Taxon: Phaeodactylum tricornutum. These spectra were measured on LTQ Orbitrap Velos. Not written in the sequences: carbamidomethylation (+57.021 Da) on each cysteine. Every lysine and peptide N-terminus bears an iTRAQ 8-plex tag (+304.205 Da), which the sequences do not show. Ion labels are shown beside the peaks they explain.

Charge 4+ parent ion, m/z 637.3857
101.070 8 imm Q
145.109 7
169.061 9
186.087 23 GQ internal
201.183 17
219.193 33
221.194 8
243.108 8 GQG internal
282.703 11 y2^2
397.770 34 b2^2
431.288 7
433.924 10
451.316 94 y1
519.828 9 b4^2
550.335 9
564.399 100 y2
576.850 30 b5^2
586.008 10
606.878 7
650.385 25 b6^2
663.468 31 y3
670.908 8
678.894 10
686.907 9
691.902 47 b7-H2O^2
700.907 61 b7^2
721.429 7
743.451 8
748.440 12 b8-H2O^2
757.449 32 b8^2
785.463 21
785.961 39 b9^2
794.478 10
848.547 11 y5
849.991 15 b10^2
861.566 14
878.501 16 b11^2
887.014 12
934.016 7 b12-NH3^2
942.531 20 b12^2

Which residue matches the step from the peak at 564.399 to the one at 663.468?
A gap of 99.069 fits valine (V), residue mass 99.068.

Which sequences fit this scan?
GKPFNFTIGQGQVIK
Probability: 0.99

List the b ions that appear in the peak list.
b2, b4, b5, b6, b7, b8, b9, b10, b11 and b12.